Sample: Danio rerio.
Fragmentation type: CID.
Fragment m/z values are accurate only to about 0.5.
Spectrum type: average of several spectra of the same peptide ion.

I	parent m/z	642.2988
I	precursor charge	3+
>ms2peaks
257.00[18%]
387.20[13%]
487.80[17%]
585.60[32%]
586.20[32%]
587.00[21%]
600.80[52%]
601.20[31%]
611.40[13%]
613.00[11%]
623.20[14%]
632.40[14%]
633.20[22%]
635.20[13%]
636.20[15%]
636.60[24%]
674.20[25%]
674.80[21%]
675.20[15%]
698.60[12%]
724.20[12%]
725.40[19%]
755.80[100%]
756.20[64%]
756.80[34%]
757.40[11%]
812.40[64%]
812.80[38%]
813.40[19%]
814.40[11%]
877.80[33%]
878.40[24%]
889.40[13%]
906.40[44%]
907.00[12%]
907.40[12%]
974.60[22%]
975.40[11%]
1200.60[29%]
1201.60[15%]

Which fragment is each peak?
y8 974.60; y8 2+ 487.80; y10 1200.60; y10 2+ 600.80; y11 2+ 674.20; y12 2+ 755.80; y13 2+ 812.40; y15 2+ 906.40; b6 725.40; b11 2+ 633.20; y14 2+ or y7 877.80; p-H2O 3+ 636.60; y8 M+1 975.40; y10 M+1 1201.60

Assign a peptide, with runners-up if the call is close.
#1 LGMLYM(ox)PEPDTHYVDK | 0.99